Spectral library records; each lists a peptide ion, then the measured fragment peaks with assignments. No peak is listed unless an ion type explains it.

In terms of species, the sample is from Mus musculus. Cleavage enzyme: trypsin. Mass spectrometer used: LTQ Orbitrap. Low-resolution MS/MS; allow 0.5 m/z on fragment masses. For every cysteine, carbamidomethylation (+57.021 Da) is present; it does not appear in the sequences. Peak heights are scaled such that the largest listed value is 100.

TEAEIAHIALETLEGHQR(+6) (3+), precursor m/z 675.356
(231.19 8) (b2)
(423.93 5) (y7^2+)
(503.36 25) (y4)
(598.87 65) (y16^3+)
(631.39 9) (b12-H2O^2+)
(632.37 30) (y5)
(640.32 7) (b12^2+)
(705.63 21) (y12^2+)
(740.88 36) (y13^2+)
(745.39 9) (y6)
(797.71 37) (y14^2+)
(846.44 7) (y7)
(853.09 7) (y15-H2O^2+)
(858.73 8) (b16^2+)
(861.93 21) (y15^2+)
(865.52 5) (b8)
(888.67 15) (y16-H2O^2+)
(897.47 100) (y16^2+)
(922.74 7) (b17^2+)
Confidence: 99%

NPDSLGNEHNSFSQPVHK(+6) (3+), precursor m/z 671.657
(309.12 9) (b3-H2O)
(486.37 8) (y4)
(510.12 8) (b5-NH3)
(527.31 24) (b5)
(583.17 8) (b11^2+)
(601.53 10) (y16^3+)
(633.82 67) (y17^3+)
(701.43 11) (y6)
(715.43 11) (y12^2+)
(734.98 13) (y13-H2O^2+)
(743.97 100) (y13^2+)
(800.51 26) (y14^2+)
(843.72 63) (y15^2+)
(901.49 33) (y16^2+)
Confidence: 99%

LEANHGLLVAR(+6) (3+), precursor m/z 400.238
(215.22 11) (a2)
(243.16 12) (b2)
(368.20 2) (b7^2+)
(386.44 4) (y7^2+)
(464.32 8) (y4)
(465.48 1) (y4 isotope)
(469.83 3) (y9-H2O^2+)
(470.53 11) (y9-NH3^2+)
(478.97 100) (y9^2+)
(534.53 9) (y10-H2O^2+)
(543.52 23) (y10^2+)
Confidence: 99%

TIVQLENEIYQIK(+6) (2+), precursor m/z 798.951
(394.47 20) (y3)
(557.37 82) (y4)
(633.51 16) (y10-H2O^2+)
(670.58 24) (y5)
(691.74 71) (y11^2+)
(913.38 44) (y7)
(927.32 17) (b8)
(1022.50 19) (b9-H2O)
(1040.42 56) (b9)
(1042.63 52) (y8)
(1155.68 50) (y9)
(1185.62 15) (b10-H2O)
(1203.57 31) (b10)
(1283.81 35) (y10)
(1331.49 58) (b11)
(1426.87 22) (b12-H2O)
(1444.56 100) (b12)
Confidence: 99%